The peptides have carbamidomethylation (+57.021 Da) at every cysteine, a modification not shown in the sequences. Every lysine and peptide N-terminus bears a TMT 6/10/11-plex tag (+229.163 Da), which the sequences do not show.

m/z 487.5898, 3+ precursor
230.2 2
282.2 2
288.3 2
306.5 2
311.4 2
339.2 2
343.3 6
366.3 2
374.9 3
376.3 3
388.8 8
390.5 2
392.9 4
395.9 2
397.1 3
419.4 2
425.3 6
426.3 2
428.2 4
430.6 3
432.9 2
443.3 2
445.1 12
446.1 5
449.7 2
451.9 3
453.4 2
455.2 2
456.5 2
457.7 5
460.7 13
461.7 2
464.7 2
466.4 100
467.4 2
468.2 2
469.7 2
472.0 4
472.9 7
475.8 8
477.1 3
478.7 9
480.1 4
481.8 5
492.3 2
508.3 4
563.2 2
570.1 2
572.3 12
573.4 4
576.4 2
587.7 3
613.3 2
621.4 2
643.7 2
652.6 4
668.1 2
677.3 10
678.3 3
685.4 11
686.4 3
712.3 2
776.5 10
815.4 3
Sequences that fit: {"M(+15.99)DANVLM(+15.99)HLR": 0.99}
Formula: C58[13C]4H106N17[15N]O18S2
Monoisotopic mass: 1459.7478 Da
Error: -0.2 ppm
Intensity explained: 26%
Cleavages seen: 7 of 9
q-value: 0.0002
From protein: tRNA (guanine(27)-N(2))-dimethyltransferase (TRMT1L, Q7Z2T5)
Position in protein: 356-365
Order taken from the database: M1-D2, L9-R10
Fragment matches: 288.3 (y2+), 343.3 (y5++), 392.9 (y6++), 425.3 (y3+), 426.3 (y3+ iso1), 445.1 (b6++), 492.3 (b2+), 563.2 (b3+), 572.3 (y4+), 573.4 (y4+ iso1), 677.3 (b4+), 678.3 (b4+ iso1), 685.4 (y5+), 686.4 (y5+ iso1), 776.5 (b5+)

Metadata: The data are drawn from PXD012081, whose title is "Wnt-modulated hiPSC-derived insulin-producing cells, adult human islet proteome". The sample was sourced from Homo sapiens. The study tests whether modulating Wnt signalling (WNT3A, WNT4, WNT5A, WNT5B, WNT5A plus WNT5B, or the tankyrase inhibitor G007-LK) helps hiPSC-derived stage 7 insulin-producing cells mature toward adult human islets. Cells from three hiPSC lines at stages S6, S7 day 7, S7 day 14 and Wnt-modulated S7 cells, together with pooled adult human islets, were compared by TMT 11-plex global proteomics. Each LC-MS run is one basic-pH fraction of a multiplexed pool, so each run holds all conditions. The sample: run type: fraction series; material: hiPSC-derived pancreatic endocrine cells and adult pancreatic islets (mixed in TMT pool); extract: basic pH reversed-phase peptide fraction. The enzyme used for digestion was trypsin. The measurements used Orbitrap Fusion as the mass spectrometer and CID for fragmentation. Fragments were measured at unit resolution, so match them within 0.5 m/z.